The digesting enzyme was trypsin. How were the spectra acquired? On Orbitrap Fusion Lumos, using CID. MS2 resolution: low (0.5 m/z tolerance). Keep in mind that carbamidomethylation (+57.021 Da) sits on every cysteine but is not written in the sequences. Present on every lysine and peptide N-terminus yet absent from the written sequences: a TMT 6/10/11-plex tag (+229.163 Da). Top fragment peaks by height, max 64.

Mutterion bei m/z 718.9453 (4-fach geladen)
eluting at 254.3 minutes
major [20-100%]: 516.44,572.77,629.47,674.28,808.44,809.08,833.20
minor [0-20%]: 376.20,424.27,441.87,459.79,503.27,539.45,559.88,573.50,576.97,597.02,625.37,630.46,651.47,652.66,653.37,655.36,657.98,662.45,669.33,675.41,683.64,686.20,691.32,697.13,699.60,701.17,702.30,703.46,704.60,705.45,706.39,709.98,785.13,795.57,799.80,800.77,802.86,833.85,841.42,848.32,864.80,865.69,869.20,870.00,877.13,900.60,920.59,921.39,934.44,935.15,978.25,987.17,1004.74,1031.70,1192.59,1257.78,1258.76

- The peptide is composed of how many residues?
  Number of residues: 19.

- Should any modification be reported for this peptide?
  None.

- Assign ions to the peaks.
  376.20 = y1 +K | 459.79 = y4^2 +ANK | 503.27 = y5^2 +S | 559.88 = y6^2 +L | 703.46 = y8^2 +TW | 808.44 = y10^2 +PL | 539.45 = y10^3 | 864.80 = y11^2 +L | 987.17 = y13^2 +ML | 1031.70 = b7 | 516.44 = b7^2 | 572.77 = b8^2 +L | 1257.78 = b9 +L | 629.47 = b9^2 | 785.13 = b12^2 +PLT | 869.20 = b13-H2O^2

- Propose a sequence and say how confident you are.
  IIFPSIMLLPLTWLSANKK
P(correct): 99%

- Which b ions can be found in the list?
  b7, b8, b9 and b12.

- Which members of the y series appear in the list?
  y1, y4, y5, y6, y8, y10, y11 and y13.

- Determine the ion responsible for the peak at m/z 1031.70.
  The ion b7 gives the peak at m/z 1031.70; it corresponds to the first 7 residues (IIFPSIM), charge 1+.